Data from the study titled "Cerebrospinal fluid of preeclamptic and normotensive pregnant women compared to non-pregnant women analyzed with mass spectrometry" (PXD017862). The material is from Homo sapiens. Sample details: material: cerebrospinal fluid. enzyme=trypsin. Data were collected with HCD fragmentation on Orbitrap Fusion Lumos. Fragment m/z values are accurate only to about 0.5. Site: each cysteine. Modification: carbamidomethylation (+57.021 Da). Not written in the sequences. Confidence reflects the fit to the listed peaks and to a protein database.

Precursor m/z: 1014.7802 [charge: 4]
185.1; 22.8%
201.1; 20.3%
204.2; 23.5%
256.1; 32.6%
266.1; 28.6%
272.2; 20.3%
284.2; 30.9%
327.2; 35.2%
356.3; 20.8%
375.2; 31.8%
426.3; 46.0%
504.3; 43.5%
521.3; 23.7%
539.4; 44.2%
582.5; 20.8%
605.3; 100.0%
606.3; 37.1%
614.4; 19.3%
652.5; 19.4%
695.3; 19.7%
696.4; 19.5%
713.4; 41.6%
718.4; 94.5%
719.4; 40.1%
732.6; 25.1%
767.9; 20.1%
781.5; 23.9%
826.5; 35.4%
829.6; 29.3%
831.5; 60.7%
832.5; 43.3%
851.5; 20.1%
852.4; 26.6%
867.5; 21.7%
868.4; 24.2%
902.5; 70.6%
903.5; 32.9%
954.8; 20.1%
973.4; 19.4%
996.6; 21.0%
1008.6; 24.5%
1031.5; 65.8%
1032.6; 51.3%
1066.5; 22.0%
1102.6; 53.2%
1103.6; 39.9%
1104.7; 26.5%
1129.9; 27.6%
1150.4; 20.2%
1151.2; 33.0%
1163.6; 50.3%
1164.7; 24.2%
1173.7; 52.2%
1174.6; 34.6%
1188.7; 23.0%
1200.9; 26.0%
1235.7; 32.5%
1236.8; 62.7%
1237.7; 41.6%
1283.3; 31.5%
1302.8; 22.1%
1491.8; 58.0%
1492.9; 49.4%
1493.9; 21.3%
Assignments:
mz,ion
375.2,y3
504.3,y4
605.3,y5
718.4,y6
831.5,y7
902.5,y8
1031.5,y9
1102.6,y10
1173.7,y11
1302.8,y12
829.6,y15^2
1150.4,y22^2
185.1,b2
256.1,b3
327.2,b4
426.3,b5
539.4,b6
652.5,b7
781.5,b8
852.4,b9
1236.8,b12
1491.8,b15
521.3,b6-H2O
606.3,y5+i
719.4,y6+i
903.5,y8+i
1032.6,y9+i
1103.6,y10+i
1174.6,y11+i
1237.7,b12+i
1492.9,b15+i
Suggested sequence: ALAAVLLQ[Deamidated]ALDRPASPPAPSGSQQGPEEEAAEALLTETVR via the M+1 peak - 80% / ALAAVLLQALDRPASPPAPSGSQ[Deamidated]QGPEEEAAEALLTETVR via the M+1 peak - 10% / something unlisted - 10%
Protein match: Neurosecretory protein VGF (VGF, O15240) | Protein positions: 81-120 | Species: Homo sapiens | Neutral mass: 4055.092 Da (M+1 peak)